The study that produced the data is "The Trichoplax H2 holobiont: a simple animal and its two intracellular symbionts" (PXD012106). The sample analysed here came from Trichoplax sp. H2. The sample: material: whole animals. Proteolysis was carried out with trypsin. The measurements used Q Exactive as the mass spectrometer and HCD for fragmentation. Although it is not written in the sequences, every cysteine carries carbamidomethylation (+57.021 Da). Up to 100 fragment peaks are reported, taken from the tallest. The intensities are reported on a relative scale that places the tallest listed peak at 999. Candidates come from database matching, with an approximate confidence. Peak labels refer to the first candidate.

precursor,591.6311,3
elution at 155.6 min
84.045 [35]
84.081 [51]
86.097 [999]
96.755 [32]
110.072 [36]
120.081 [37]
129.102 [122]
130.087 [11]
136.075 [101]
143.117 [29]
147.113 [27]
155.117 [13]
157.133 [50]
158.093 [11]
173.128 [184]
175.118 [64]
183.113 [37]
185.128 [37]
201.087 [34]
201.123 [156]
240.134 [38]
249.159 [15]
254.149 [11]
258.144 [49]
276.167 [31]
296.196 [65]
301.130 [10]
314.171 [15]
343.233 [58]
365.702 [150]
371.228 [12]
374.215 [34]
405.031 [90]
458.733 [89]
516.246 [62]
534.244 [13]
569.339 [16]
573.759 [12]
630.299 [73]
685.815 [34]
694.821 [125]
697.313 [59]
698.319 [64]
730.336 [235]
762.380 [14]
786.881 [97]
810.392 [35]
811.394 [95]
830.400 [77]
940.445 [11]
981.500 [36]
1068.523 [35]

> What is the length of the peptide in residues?
The peptide has 16 residues.

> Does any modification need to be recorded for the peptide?
No, none to report.

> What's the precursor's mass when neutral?
1771.871 Da [(m/z − 1.00728) × 3].

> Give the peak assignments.
  84.045 Imm-E-18
  86.097 Imm-L/I
  157.133 internal IA-28
  158.093 y1-17
  173.128 a2
  175.118 y1
  183.113 b2-18
  185.128 internal IA
  201.087 internal AE
  201.123 b2
  296.196 b3-18
  314.171 internal IAE
  365.702 y6^2
  374.215 y3
  458.733 y8^2
  516.246 y9^2
  573.759 y10^2
  630.299 y11^2
  685.815 y12-18^2
  694.821 y12^2
  730.336 y13^2
  786.881 y14^2
  830.400 y15^2

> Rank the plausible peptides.
LSIAELDDADAREQAR, 99%
Likely also present: ISGLIYEETR/2 at m/z 590.81, with b3 258.144, y2 276.167, b4 371.228, y5 697.313, y6 810.392